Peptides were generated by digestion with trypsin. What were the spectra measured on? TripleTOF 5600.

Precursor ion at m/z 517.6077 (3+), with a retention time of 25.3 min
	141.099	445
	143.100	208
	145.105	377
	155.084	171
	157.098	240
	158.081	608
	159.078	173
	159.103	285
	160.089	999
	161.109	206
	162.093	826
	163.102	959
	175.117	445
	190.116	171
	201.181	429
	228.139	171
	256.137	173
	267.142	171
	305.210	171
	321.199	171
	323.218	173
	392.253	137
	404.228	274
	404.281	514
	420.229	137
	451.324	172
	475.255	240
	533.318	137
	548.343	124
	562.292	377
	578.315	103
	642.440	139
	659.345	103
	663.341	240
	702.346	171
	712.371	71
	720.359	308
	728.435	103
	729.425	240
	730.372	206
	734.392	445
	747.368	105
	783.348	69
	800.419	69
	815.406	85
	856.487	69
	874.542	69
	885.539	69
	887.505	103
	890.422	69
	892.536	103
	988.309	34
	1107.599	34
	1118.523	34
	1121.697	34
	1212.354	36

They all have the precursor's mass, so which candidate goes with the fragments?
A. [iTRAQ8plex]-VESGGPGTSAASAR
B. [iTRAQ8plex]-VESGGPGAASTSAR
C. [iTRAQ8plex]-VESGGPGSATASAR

Pick A, [iTRAQ8plex]-VESGGPGTSAASAR. Count the b and y ions that match: 9 for A, 6 for B and 7 for C.

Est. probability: 99%
Peak labels: y1 (175.117); whole tag (305.210); y4 (404.228); b1 (404.281); y5 (475.255); b2 (533.318); y6 (562.292); y7 (663.341); y8-H2O (702.346); y8 (720.359); b5 (734.392)